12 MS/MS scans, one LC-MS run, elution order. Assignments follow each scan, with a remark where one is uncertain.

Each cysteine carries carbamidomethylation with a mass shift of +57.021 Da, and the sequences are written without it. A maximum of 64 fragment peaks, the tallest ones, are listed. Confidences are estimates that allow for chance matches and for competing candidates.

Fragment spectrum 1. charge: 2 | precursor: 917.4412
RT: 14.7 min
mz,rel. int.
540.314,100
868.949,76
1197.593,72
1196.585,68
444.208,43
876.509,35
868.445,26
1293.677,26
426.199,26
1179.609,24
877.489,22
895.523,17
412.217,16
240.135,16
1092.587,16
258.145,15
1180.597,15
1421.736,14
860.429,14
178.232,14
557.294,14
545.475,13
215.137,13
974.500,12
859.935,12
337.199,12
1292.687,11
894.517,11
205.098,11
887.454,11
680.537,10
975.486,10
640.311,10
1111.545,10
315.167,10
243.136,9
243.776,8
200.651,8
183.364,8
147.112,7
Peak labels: 147.112: y1+ | 215.137: EL-CO internal | 243.136: EL internal | 258.145: y2-NH3+ | 315.167: b3+ | 426.199: b4-H2O+ | 444.208: b4+ | 540.314: y5+ | 557.294: b5+ | 868.445: precursor-H3PO4++ | 876.509: y8-H3PO4+ | 1092.587: y10-H3PO4+ | 1179.609: y11-H3PO4+ | 1196.585: b11-H3PO4+ | 1197.593: b11-H3PO4+ iso1 | 1292.687: y12-H3PO4+ | 1421.736: y13-H3PO4+
Call: GEKELSSEPRT(+79.97)PPAQK
ID confidence: 70%
Also possible: GEKELSS(+79.97)EPRTPPAQK (confidence 15%); another sequence or form (confidence 15%)
Positional isomers that this scan does not fully resolve.
Protein match: Microtubule-associated protein 1A (Map1a, Q9QYR6)
Precursor neutral mass: 1832.868 Da

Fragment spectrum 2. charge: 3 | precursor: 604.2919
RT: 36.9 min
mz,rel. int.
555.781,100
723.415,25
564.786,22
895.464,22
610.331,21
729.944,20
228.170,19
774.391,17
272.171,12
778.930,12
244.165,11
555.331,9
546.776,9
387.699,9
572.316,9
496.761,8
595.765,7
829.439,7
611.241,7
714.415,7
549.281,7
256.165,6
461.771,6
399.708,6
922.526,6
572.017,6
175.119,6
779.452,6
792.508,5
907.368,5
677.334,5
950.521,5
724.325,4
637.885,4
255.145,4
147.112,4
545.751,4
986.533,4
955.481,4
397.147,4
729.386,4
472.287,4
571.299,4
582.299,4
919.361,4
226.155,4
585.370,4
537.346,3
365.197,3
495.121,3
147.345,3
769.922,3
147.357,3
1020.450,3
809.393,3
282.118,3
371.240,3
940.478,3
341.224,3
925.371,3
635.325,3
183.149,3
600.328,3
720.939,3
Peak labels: 175.119: y1+ | 255.145: y2-NH3+ | 272.171: y2+ | 365.197: y7++ | 472.287: y4+ | 729.386: y7+
Call: HPRT(+79.97)LQPGDGEASIPR
ID confidence: 90%
Precursor mass error: +0.9 ppm
Protein match: Multiple epidermal growth factor-like domains protein 8 (Megf8, P60882)
Precursor neutral mass: 1809.854 Da

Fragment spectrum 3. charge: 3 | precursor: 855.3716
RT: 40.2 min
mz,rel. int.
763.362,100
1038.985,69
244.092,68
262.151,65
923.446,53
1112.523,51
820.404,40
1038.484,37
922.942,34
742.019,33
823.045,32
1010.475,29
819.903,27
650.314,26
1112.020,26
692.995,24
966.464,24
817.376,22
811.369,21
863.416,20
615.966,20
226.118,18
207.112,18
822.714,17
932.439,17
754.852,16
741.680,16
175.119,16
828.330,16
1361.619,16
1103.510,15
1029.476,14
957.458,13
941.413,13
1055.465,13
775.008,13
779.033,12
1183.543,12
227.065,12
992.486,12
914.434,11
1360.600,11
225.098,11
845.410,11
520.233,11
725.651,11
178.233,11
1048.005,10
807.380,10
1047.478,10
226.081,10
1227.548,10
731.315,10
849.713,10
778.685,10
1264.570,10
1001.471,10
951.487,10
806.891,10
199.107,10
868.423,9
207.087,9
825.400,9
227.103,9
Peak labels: 175.119: y1+ | 199.107: PE-CO internal | 207.087: HS-H2O internal | 225.098: HS internal | 226.081: b2-H2O+ | 227.065: b2-NH3+ | 227.103: PE internal | 244.092: b2+ | 262.151: y2+ | 520.233: y4+ | 650.314: y10++ | 754.852: y12-NH3++ | 763.362: y12++ | 807.380: y6+ | 819.903: y13++ | 820.404: y13++ iso1 | 822.714: precursor-H3PO4+++ | 823.045: precursor-H3PO4+++ iso1 | 828.330: b8-H3PO4+ | 863.416: y14++ | 922.942: y15-H2O++ | 923.446: y15-H2O++ iso1 | 941.413: b9-H3PO4+ | 966.464: y16-H3PO4++ | 1055.465: y8-NH3+ | 1112.020: y19-H3PO4++ | 1112.523: y19-H3PO4++ iso1
Call: DQFGSS(+79.97)HSLPEVQQHMREESR
ID confidence: 70%
Also possible: DQFGSSHS(+79.97)LPEVQQHMREESR (confidence 15%); DQFGS(+79.97)SHSLPEVQQHMREESR (confidence 15%)
Positional isomers that this scan does not fully resolve.
Protein match: Protein piccolo (Pclo, Q9QYX7)
Precursor neutral mass: 2563.093 Da

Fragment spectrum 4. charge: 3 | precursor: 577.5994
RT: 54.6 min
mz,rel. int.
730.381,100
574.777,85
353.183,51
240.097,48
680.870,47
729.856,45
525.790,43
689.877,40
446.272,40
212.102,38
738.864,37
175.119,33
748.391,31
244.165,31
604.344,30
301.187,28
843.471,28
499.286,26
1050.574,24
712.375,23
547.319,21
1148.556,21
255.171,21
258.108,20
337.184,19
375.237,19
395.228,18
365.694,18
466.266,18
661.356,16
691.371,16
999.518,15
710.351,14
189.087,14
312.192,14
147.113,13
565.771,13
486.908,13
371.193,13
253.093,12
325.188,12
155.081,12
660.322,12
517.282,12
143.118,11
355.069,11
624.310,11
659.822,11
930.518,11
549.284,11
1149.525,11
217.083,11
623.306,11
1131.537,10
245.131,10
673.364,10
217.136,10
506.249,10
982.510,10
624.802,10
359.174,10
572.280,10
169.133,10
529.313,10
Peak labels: 175.119: y1+ | 240.097: b2-H2O+ | 258.108: b2+ | 337.184: y7-H3PO4++ | 353.183: b3-H2O+ | 359.174: LMN internal | 365.694: y8-H3PO4++ | 371.193: b3+ | 375.237: y3+ | 446.272: y4+ | 529.313: y5-H2O+ | 547.319: y5+ | 604.344: y6+ | 673.364: y7-H3PO4+ | 730.381: y8-H3PO4+ | 843.471: y9-H3PO4+
Call: EQLMNSSLGS(+79.97)GTASLR
ID confidence: 85%
Also possible: EQLMNSS(+79.97)LGSGTASLR (confidence 10%); EQLMNS(+79.97)SLGSGTASLR (confidence 5%)
Positional isomers that this scan does not fully resolve.
Precursor mass error: +3.3 ppm
Protein match: Disks large homolog 4 (Dlg4, Q62108)
Precursor neutral mass: 1729.776 Da

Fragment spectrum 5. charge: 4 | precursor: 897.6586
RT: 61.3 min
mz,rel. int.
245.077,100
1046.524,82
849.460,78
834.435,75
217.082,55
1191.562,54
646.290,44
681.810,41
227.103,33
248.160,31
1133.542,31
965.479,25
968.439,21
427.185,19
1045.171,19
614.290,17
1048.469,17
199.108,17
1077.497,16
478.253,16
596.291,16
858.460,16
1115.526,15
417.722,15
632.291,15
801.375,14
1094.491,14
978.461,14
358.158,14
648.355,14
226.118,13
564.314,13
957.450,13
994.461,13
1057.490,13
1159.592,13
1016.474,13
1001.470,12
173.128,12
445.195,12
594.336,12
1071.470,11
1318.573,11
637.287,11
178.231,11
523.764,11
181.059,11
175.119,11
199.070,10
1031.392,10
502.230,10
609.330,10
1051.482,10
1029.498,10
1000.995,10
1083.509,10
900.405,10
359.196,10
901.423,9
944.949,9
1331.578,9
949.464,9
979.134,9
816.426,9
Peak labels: 217.082: a2+ | 245.077: b2+ | 248.160: y2+ | 358.158: b3+ | 359.196: y3-H2O+ | 427.185: b4-H2O+ | 445.195: b4+ | 478.253: y4+ | 648.355: y6+ | 801.375: b15++ | 900.405: y25+++ | 944.949: y18-H3PO4++ | 994.461: b19++ | 1048.469: y29+++ | 1077.497: y30+++ | 1083.509: y20-NH3++ | 1115.526: y10-H2O+ | 1133.542: y10+ | 1318.573: b12+
Call: DELSLEDSSRGESPVTADVSRGS(+79.97)PECVGLTETK
ID confidence: 65%
Also possible: DELSLEDSSRGESPVTADVS(+79.97)RGSPECVGLTETK (confidence 10%); DELSLEDSSRGES(+79.97)PVTADVSRGSPECVGLTETK (confidence 5%); another sequence or form (confidence 20%)
Positional isomers that this scan does not fully resolve.
Protein match: Stromal interaction molecule 2 (Stim2, P83093)
Precursor neutral mass: 3586.605 Da

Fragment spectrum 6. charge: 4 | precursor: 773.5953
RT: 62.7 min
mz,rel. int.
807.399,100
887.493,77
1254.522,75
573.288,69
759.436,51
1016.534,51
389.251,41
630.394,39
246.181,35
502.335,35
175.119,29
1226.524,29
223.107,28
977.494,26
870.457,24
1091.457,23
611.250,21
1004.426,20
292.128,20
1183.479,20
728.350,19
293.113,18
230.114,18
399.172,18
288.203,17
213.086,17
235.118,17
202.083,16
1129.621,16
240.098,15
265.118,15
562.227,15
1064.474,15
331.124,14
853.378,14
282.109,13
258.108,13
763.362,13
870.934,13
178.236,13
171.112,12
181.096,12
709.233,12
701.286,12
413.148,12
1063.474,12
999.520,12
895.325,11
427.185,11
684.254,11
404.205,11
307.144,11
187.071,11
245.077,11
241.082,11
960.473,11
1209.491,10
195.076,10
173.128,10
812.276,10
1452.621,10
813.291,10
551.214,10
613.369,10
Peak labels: 175.119: y1+ | 223.107: a2+ | 288.203: y2+ | 389.251: y3+ | 502.335: y4+ | 613.369: y5-NH3+ | 630.394: y5+ | 759.436: y6+ | 887.493: y7+ | 1016.534: y8+ | 1129.621: y9+ | 1183.479: b11+ | 1226.524: a12+ | 1254.522: b12+ | 1452.621: b14+
Call: YSEDSRETTGGAPTMS(+79.97)PDLEQEQLTIR
ID confidence: 85%
Also possible: another sequence or form (confidence 15%)
Precursor mass error: +1.0 ppm
Protein match: Reticulon-3 (Rtn3, Q9ES97)
Precursor neutral mass: 3090.352 Da

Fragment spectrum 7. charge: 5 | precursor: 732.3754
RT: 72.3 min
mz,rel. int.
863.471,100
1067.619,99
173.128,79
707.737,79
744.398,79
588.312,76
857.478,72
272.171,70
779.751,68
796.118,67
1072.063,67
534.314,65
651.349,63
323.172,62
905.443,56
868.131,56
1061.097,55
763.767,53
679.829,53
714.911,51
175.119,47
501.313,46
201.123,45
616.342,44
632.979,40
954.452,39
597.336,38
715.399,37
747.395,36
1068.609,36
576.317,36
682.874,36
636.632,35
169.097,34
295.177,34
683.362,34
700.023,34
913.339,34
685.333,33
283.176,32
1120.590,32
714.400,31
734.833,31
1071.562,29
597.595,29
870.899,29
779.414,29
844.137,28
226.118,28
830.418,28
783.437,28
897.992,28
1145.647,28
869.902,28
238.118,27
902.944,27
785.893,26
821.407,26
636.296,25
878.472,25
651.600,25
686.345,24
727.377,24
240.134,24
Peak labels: 175.119: y1+ | 226.118: APG internal | 283.176: PGK internal | 323.172: GPPA internal | 501.313: y5+ | 534.314: y10++ | 616.342: y6+ | 636.296: b12-H3PO4++ | 707.737: y20+++ | 727.377: y7-NH3+ | 744.398: y7+ | 763.767: y22+++ | 796.118: y23+++ | 844.137: y25+++ | 857.478: y8+ | 863.471: y16++ | 913.339: b7-NH3+ | 1061.097: y20++ | 1067.619: y10+
Call: QES(+79.97)FTKEPTSGPPAPGKLPHISSHPLLQDLAAAR
ID confidence: 40%
Also possible: QESFT(+79.97)KEPTSGPPAPGKLPHISSHPLLQDLAAAR (confidence 20%); QESFTKEPTS(+79.97)GPPAPGKLPHISSHPLLQDLAAAR (confidence 20%); QESFTKEPT(+79.97)SGPPAPGKLPHISSHPLLQDLAAAR (confidence 10%)
Positional isomers that this scan does not fully resolve.
Protein match: Centrosomal protein of 170 kDa protein B (Cep170b, Q80U49)
Precursor neutral mass: 3656.841 Da

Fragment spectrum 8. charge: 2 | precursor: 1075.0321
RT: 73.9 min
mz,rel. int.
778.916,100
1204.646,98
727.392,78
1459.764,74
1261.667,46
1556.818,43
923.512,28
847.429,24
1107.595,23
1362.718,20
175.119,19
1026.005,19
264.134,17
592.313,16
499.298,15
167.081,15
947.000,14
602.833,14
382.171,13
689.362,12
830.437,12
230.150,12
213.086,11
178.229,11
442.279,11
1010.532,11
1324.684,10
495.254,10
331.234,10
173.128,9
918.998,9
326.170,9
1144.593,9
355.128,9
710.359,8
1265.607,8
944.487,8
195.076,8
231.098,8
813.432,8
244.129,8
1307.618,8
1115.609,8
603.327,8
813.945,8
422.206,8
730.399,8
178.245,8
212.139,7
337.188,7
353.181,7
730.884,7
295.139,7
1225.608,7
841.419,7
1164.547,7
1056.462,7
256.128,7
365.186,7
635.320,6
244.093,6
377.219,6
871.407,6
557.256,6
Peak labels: 175.119: y1+ | 256.128: PTG internal | 295.139: b4-H2O+ | 353.181: PPTG internal | 442.279: y4+ | 495.254: b6-H3PO4+ | 499.298: y5+ | 592.313: b7-H3PO4+ | 602.833: y12++ | 689.362: b8-H3PO4+ | 710.359: y7-NH3+ | 727.392: y7+ | 730.399: y15++ | 778.916: y16++ | 813.432: y17-H3PO4++ | 847.429: b10-H3PO4+ | 923.512: y9+ | 944.487: b11-H3PO4+ | 947.000: y20-H3PO4++ | 1010.532: y10+ | 1107.595: y11+ | 1204.646: y12+ | 1225.608: b14-H3PO4+ | 1261.667: y13+ | 1324.684: b15-H3PO4+ | 1362.718: y14+ | 1459.764: y15+ | 1556.818: y16+
Call: ASGPLS(+79.97)PPTGPPSPVPMGPAVR
ID confidence: 95%
Precursor mass error: +2.7 ppm
Protein match: Tuberin (Tsc2, Q61037)
Precursor neutral mass: 2148.050 Da

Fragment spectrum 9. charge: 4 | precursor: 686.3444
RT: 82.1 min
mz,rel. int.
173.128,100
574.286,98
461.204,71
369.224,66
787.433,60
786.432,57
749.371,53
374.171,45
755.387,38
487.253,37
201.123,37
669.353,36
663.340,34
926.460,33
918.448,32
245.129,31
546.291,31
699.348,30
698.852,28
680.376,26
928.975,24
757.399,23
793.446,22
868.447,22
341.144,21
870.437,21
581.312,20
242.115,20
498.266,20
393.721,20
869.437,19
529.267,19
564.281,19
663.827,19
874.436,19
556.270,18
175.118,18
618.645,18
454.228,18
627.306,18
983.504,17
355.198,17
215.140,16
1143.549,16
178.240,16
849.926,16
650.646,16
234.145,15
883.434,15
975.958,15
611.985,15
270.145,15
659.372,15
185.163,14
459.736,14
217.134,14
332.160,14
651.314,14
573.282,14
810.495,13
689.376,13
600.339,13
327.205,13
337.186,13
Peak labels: 175.118: y1+ | 242.115: PGS internal | 327.205: NLV internal | 355.198: LPGS internal | 369.224: y3+ | 498.266: y4+ | 564.281: b7-NH3+ | 581.312: b7+ | 627.306: y5+ | 650.646: y17+++ | 663.340: b8-NH3+ | 680.376: b8+ | 698.852: y12-H3PO4++ | 699.348: y12-H3PO4++ iso1 | 749.371: y13-H3PO4++ | 793.446: b9+ | 926.460: y17-H3PO4++ | 1143.549: y9+
Call: AAGPGNLVLPGSLTAS(+79.97)LECVKEEPPR
ID confidence: 80%
Also possible: AAGPGNLVLPGSLT(+79.97)ASLECVKEEPPR (confidence 5%)
Positional isomers that this scan does not fully resolve.
Protein match: APC membrane recruitment protein 2 (Amer2, Q8CCJ4)
Precursor neutral mass: 2741.348 Da

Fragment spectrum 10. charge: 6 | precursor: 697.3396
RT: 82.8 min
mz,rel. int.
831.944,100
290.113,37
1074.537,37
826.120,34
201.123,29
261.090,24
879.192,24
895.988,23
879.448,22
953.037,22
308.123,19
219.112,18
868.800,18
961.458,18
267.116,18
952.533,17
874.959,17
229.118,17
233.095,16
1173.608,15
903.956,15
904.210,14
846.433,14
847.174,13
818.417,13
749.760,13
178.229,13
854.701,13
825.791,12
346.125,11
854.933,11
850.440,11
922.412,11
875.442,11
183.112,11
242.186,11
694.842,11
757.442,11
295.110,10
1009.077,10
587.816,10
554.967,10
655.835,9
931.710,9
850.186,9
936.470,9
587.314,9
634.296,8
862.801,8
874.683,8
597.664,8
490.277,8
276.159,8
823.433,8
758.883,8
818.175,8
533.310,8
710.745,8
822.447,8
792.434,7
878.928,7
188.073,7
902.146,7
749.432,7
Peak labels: 276.159: y2+ | 290.113: b3-H2O+ | 308.123: b3+ | 346.125: TED internal | 490.277: PGVVH internal | 554.967: y15+++ | 587.314: y10++ | 587.816: y10++ iso1 | 597.664: y16+++ | 655.835: y11++ | 710.745: y19+++ | 823.433: y15-NH3++ | 825.791: y22+++ | 826.120: y22+++ iso1 | 831.944: y15++ | 846.433: y7+ | 868.800: y23+++ | 895.988: y16++ | 952.533: y17++ | 953.037: y17++ iso1 | 961.458: y8+ | 1009.077: y18++ | 1074.537: y9+ | 1173.608: y10+
Call: GSYMEVEDNRS(+79.97)QVETEDLILKPGVVHVIDIDRGEEK
ID confidence: 45%
Also possible: GSYMEVEDNRSQVET(+79.97)EDLILKPGVVHVIDIDRGEEK (confidence 25%); GS(+79.97)YMEVEDNRSQVETEDLILKPGVVHVIDIDRGEEK (confidence 15%)
Positional isomers that this scan does not fully resolve.
Protein match: Aquaporin-4 (Aqp4, P55088)
Precursor neutral mass: 4177.994 Da

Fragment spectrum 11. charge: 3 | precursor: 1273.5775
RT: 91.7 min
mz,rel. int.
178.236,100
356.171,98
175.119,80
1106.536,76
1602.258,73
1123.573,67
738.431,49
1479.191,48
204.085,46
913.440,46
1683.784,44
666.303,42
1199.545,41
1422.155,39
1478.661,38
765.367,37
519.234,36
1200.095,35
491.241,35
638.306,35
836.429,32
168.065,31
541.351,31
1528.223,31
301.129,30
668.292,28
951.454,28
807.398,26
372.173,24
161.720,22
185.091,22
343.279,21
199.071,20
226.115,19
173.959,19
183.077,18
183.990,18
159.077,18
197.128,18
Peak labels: 175.119: y1+ | 301.129: HY internal | 356.171: b3+ | 491.241: a4+ | 519.234: b4+ | 541.351: y4+ | 638.306: a5+ | 666.303: b5+ | 738.431: y6-H3PO4+ | 765.367: b6+ | 807.398: y14-H3PO4++ | 913.440: y16-H3PO4++ | 951.454: y7+ | 1106.536: y20-H3PO4++ | 1199.545: y22-H3PO4++ | 1422.155: y26-H3PO4++ | 1528.223: y28-H3PO4++
Call: FAHYFVLCGIDADSGLEPDELAGENFDQS(+79.97)PLRR
ID confidence: 90%
Precursor mass error: +0.6 ppm
Protein match: DENN domain-containing protein 5B (Dennd5b, A2RSQ0)
Precursor neutral mass: 3817.711 Da

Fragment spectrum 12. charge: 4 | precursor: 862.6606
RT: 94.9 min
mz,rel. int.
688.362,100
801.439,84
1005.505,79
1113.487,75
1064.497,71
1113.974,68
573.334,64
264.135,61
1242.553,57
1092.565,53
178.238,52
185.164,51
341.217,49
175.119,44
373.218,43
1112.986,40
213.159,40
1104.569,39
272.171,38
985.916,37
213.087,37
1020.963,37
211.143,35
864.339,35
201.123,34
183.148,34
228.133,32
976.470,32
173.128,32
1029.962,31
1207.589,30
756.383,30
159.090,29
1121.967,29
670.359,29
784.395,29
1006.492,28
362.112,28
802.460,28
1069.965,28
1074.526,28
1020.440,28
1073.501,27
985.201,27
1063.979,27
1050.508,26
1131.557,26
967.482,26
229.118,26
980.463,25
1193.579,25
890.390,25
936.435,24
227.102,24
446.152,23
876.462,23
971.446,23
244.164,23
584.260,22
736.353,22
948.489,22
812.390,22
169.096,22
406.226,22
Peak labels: 159.090: immonium W | 175.119: y1+ | 228.133: y4-NH3++ | 272.171: y2+ | 373.218: y3+ | 573.334: y5+ | 584.260: b5-H3PO4+ | 670.359: y6-H2O+ | 688.362: y6+ | 801.439: y7+ | 864.339: b7-H2O+ | 936.435: b17-H3PO4++ | 1069.965: b19-NH3++ | 1092.565: y10+ | 1112.986: b20-H2O++ | 1113.487: b20-H2O++ iso1 | 1121.967: b20++
Call: RGS(+79.97)WDSLPDTSSTDRLDSVSIGSFLDTVTPR
ID confidence: 65%
Also possible: RGSWDS(+79.97)LPDTSSTDRLDSVSIGSFLDTVTPR (confidence 20%)
Positional isomers that this scan does not fully resolve.
Protein match: Leucine rich adaptor protein 1 (Lurap1, Q9D6I9)
Precursor neutral mass: 3446.613 Da

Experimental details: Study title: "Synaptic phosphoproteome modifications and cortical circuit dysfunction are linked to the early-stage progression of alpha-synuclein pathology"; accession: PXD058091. This sample is of Mus musculus origin. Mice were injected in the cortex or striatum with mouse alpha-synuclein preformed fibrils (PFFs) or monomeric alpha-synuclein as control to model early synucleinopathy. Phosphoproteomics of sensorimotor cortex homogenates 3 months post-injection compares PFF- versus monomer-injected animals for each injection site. The sample: strain: C57; material: sensorimotor cortex homogenate; treatment: alpha-synuclein preformed fibrils; time: 3 months post-injection; extract: phosphopeptide enrichment (PolyMAC). Protease: trypsin. The mass spectrometer used was Orbitrap Fusion Lumos, with HCD as the fragmentation method.